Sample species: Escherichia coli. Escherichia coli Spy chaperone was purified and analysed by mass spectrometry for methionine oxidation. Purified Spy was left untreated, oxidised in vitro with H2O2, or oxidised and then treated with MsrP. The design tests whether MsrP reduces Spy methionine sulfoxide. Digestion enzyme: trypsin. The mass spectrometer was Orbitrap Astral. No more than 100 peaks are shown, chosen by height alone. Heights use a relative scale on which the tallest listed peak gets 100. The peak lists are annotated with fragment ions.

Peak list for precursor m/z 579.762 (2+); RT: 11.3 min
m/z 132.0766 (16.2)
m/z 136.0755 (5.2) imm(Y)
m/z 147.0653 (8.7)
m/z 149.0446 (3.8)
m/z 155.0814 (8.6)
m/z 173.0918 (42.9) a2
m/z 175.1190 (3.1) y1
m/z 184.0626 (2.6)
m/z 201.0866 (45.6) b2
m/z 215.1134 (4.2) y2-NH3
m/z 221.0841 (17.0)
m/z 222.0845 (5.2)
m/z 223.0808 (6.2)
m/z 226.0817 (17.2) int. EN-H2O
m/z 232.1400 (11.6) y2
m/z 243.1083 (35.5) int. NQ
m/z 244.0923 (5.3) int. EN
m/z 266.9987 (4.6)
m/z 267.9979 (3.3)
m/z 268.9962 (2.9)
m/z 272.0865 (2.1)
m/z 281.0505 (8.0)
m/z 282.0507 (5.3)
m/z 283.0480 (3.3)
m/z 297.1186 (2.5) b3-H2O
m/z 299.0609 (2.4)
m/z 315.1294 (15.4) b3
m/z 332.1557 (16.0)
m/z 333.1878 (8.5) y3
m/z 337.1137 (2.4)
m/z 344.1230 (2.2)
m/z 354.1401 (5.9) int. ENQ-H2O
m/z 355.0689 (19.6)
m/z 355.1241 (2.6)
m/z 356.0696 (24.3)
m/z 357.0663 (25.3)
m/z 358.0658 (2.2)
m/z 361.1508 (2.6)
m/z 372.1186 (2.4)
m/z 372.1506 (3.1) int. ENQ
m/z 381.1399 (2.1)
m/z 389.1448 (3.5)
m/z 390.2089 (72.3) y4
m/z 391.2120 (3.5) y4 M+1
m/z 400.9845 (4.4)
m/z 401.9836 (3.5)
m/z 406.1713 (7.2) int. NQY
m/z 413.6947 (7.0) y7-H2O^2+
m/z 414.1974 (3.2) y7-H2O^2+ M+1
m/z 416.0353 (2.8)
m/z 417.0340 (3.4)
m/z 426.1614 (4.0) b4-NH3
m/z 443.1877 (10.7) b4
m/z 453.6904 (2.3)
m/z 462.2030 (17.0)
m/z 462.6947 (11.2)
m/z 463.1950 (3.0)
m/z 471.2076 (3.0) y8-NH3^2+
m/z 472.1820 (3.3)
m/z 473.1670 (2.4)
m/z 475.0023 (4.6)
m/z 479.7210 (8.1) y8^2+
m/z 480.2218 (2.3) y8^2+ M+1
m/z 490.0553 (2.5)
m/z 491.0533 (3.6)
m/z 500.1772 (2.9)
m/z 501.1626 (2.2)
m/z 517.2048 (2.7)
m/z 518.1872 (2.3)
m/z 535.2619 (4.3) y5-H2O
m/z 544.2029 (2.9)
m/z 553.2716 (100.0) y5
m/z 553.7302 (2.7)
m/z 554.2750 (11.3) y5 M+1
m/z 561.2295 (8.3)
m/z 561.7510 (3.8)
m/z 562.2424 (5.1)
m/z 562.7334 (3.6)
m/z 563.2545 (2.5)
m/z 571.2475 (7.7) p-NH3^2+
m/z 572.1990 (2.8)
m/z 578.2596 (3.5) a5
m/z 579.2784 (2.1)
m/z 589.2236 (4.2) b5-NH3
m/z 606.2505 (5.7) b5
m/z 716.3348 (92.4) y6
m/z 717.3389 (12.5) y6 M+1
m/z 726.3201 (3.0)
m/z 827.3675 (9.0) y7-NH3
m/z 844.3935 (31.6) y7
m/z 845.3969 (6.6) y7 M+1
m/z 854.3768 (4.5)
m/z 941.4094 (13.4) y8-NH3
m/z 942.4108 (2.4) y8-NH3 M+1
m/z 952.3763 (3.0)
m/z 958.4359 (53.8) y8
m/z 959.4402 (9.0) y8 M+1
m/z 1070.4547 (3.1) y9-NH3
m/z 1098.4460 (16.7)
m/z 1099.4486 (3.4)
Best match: AENQYYGTGR
Estimated confidence: almost certain
Formula: C49H71N15O18
Intensity explained: 67%
Cleavages seen: 8 of 9
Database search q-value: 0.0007